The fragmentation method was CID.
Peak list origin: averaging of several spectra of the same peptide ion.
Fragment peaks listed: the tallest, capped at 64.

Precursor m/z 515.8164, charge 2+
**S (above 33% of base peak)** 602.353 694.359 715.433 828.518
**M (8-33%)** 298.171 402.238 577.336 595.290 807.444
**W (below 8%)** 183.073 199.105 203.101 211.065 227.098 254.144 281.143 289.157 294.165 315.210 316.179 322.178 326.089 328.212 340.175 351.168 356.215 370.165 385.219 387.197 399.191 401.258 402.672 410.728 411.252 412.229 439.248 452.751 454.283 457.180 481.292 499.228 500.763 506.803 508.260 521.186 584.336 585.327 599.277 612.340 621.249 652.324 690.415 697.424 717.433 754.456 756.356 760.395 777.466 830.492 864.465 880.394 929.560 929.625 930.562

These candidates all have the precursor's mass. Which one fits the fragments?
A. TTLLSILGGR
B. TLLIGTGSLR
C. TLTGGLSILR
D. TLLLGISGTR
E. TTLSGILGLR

Result: A, TTLLSILGGR. Matched b and y ions per candidate: 8 for A, 2 for B, 3 for C, 2 for D and 5 for E.

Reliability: 99%
Assignments: 602.353 (y6), 715.433 (y7), 828.518 (y8), 298.171 (b3-H2O), 402.238 (y4), 697.424 (y7-H2O), 316.179 (b3), 289.157 (y3), 585.327 (y6-NH3), 385.219 (y4-NH3), 506.803 (parent-H2O 2+), 584.336 (y6-H2O), 203.101 (b2), 929.560 (y9), 411.252 (b4-H2O), 328.212 (internal TLL)